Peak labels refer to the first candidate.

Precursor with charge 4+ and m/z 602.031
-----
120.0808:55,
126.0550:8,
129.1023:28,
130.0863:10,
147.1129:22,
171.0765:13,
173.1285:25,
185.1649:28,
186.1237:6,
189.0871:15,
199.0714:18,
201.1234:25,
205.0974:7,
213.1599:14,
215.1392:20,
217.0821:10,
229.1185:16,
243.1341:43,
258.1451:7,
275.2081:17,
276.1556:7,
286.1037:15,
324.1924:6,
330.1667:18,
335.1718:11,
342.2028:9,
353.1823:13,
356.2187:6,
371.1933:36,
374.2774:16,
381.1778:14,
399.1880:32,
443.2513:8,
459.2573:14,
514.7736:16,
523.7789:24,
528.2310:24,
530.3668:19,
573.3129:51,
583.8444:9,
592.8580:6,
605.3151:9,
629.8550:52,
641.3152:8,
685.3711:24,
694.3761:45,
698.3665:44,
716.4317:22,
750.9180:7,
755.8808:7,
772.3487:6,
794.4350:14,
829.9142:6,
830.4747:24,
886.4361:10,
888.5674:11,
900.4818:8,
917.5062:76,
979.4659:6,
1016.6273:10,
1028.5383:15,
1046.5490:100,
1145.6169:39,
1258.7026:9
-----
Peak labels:
y1 147.1129
y2 275.2081
y3 374.2774
y5 530.3668
y7 716.4317
y8 830.4747
y9 917.5062
y9^2 459.2573
y10 1046.5490
y10^2 523.7789
y11 1145.6169
y11^2 573.3129
y12 1258.7026
y12^2 629.8550
y13^2 694.3761
y14^2 750.9180
y1-18 129.1023
y1-17 130.0863
y9-17 900.4818
y10-18 1028.5383
y10-18^2 514.7736
y13-18^2 685.3711
a3 258.1451
int LV-28 185.1649
int ES-28 189.0871
int ES-18 199.0714
int VE-28 201.1234
int LV 213.1599
int LE-28 215.1392
int ES 217.0821
int VE 229.1185
int LE 243.1341
int ELV-18 324.1924
int ELV 342.2028
int LEL 356.2187
Sequences that fit:
* EGVRES(+79.97)S(+79.97)LELVESNDAGVVKK (secure)
Explained intensity: 66%; Cleavages seen: 12 of 20; Precursor neutral mass: 2404.095 Da

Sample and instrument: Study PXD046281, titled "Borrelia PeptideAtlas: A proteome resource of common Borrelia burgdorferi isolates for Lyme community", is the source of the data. The origin of the sample is Borreliella burgdorferi. Conditions of this sample: run type: fraction series; strain: B31-5A4; extract: total proteome, high pH reversed-phase fractionation; fraction: fraction 9.